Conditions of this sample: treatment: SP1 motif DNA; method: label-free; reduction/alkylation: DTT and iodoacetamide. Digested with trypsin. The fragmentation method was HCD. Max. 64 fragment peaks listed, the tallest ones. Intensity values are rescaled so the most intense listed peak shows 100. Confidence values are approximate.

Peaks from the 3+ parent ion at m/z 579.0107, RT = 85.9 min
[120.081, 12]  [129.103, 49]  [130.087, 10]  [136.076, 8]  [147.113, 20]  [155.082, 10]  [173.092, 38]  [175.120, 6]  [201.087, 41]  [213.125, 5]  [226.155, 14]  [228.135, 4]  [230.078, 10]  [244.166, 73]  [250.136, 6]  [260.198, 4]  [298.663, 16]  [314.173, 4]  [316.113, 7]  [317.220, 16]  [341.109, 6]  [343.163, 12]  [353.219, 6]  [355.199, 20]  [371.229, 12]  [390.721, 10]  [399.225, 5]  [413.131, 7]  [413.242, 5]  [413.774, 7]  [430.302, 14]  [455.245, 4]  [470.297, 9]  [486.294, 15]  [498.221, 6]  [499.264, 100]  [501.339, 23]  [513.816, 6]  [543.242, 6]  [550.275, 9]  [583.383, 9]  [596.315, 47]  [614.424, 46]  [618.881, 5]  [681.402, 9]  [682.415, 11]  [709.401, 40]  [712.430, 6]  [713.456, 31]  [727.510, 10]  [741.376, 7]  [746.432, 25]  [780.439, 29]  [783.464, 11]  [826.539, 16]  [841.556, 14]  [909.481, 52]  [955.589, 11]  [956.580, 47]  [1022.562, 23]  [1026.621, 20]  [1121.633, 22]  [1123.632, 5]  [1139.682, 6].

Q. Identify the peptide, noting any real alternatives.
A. RVQDPLAELVKIEPK - 99%

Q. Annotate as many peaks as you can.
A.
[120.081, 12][b2-NH3^2]  [129.103, 49][y1-H2O]  [130.087, 10][y1-NH3]  [136.076, 8][none]  [147.113, 20][y1]  [155.082, 10][none]  [173.092, 38][AE-CO internal]  [175.120, 6][none]  [201.087, 41][AE internal]  [213.125, 5][none]  [226.155, 14][y2-H2O]  [228.135, 4][VQ internal]  [230.078, 10][none]  [244.166, 73][y2]  [250.136, 6][b4^2]  [260.198, 4][none]  [298.663, 16][b5^2]  [314.173, 4][LAE internal]  [316.113, 7][none]  [317.220, 16][none]  [341.109, 6][none]  [343.163, 12][VQD internal]  [353.219, 6][KIE-H2O internal]  [355.199, 20][b6^2]  [371.229, 12][KIE internal]  [390.721, 10][b7^2]  [399.225, 5][none]  [413.131, 7][none]  [413.242, 5][AELV internal]  [413.774, 7][y7^2]  [430.302, 14][none]  [455.245, 4][b8^2]  [470.297, 9][ELVK internal]  [486.294, 15][y4]  [498.221, 6][none]  [499.264, 100][b4]  [501.339, 23][none]  [513.816, 6][y9^2]  [543.242, 6][none]  [550.275, 9][none]  [583.383, 9][none]  [596.315, 47][b5]  [614.424, 46][none]  [618.881, 5][y11^2]  [681.402, 9][a6]  [682.415, 11][none]  [709.401, 40][b6]  [712.430, 6][none]  [713.456, 31][y6]  [727.510, 10][none]  [741.376, 7][none]  [746.432, 25][b13^2]  [780.439, 29][b7]  [783.464, 11][none]  [826.539, 16][y7]  [841.556, 14][none]  [909.481, 52][b8]  [955.589, 11][y8]  [956.580, 47][none]  [1022.562, 23][b9]  [1026.621, 20][y9]  [1121.633, 22][b10]  [1123.632, 5][none]  [1139.682, 6][none].

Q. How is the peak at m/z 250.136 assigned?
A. m/z 250.136 is b4^2: the first 4 residues (RVQD), charge 2+.

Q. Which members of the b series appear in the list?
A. b4, b5, b6, b7, b8, b9, b10 and b13.